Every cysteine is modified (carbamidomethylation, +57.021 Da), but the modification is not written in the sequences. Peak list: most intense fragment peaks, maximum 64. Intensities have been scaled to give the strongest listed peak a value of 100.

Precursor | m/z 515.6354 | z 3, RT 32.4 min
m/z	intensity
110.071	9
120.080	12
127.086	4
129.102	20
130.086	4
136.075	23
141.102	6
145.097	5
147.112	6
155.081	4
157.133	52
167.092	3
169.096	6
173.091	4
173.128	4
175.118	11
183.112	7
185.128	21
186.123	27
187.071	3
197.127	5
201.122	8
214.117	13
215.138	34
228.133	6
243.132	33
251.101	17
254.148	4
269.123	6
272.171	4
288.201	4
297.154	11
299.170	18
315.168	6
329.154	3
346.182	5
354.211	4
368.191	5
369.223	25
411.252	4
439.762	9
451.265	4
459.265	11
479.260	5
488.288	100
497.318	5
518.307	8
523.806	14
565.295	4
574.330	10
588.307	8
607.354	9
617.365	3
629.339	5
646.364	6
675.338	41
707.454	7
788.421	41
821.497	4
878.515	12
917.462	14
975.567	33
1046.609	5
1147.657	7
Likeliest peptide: AINVTAPGGGPIKPPR, probability 0.99
Mods: none | Calculated monoisotopic mass: 1543.8835 Da | Precursor mass error: +0.6 ppm | Explained intensity: 55% | Bond coverage: 12 of 15 | Organism: Phaeodactylum tricornutum | Precursor neutral mass: 1543.884 Da
Labelled peaks:
110.071	9	unknown
120.080	12	unknown
127.086	4	internal PG-CO
129.102	20	unknown
130.086	4	unknown
136.075	23	unknown
141.102	6	internal AP-CO
145.097	5	internal TA-CO
147.112	6	unknown
155.081	4	internal PG
157.133	52	a2
167.092	3	unknown
169.096	6	internal AP
173.091	4	internal TA
173.128	4	internal VT-CO
175.118	11	y1
183.112	7	internal VT-H2O
185.128	21	b2
186.123	27	internal NV-CO
187.071	3	unknown
197.127	5	unknown
201.122	8	internal VT
214.117	13	internal NV
215.138	34	unknown
228.133	6	internal IN
243.132	33	unknown
251.101	17	unknown
254.148	4	unknown
269.123	6	internal PGGG
272.171	4	y2
288.201	4	unknown
297.154	11	unknown
299.170	18	b3
315.168	6	unknown
329.154	3	unknown
346.182	5	unknown
354.211	4	unknown
368.191	5	unknown
369.223	25	y3
411.252	4	y8^2+
439.762	9	y9^2+
451.265	4	unknown
459.265	11	unknown
479.260	5	internal PGGGPI
488.288	100	y10^2+
497.318	5	y4
518.307	8	unknown
523.806	14	y11^2+
565.295	4	unknown
574.330	10	y12^2+
588.307	8	unknown
607.354	9	unknown
617.365	3	unknown
629.339	5	unknown
646.364	6	unknown
675.338	41	unknown
707.454	7	y6
788.421	41	unknown
821.497	4	y8
878.515	12	y9
917.462	14	unknown
975.567	33	y10
1046.609	5	y11
1147.657	7	y12

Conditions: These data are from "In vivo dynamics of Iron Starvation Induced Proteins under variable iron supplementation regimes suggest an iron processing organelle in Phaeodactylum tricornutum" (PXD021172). The biological material was derived from Phaeodactylum tricornutum. Recorded for this sample: material: cells. The enzyme used for digestion was trypsin. The peptides were measured on Q Exactive Plus.